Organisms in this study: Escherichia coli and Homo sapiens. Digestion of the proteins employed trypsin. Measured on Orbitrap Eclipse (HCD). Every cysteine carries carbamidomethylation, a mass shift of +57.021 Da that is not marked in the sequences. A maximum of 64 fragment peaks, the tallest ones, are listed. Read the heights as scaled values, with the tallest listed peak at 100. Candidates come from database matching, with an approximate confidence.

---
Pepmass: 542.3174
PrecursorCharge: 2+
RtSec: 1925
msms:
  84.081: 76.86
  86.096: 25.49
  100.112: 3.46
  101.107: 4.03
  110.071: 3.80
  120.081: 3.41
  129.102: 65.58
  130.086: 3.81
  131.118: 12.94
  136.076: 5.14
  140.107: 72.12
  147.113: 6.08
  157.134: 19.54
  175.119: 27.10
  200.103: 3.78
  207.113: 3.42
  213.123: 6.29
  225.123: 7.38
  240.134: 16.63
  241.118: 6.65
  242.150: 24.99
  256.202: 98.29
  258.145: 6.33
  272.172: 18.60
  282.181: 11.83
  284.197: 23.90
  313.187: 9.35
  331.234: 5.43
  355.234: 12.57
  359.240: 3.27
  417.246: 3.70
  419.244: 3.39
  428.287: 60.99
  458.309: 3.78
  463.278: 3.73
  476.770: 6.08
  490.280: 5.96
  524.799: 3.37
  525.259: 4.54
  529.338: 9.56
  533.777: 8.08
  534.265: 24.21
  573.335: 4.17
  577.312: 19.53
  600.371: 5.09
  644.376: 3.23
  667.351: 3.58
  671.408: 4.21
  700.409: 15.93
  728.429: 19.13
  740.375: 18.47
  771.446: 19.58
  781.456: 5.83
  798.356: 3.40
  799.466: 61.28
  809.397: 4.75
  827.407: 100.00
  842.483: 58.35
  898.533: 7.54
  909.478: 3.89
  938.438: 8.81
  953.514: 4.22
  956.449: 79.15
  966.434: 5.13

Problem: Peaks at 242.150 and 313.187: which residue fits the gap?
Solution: It works out to 71.037, which fits alanine (A) (residue mass 71.037).

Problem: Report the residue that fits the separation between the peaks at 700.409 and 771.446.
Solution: Gap of 71.037 observed, consistent with residue mass 71.037 for alanine (A).

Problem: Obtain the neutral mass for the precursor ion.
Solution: Evaluating 2 × (m/z − 1.00728) gives 1082.620 Da.

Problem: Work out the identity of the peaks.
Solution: y1 +R (175.12), y2 +K[+56.0262] (359.24), y3 +V (458.31), y6 +GNA (700.41), y7 +A (771.45), y8 +A (842.48), b2 +LQ (242.15), b3 +A (313.19), y9-NH3 (953.51), b2-NH3 (225.12), L/I immonium (86.10)

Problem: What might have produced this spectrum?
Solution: LQAAGNAVK[+56.0262]R - high

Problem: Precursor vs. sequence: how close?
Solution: The error is +0.6 ppm relative to the theoretical m/z of 542.3171.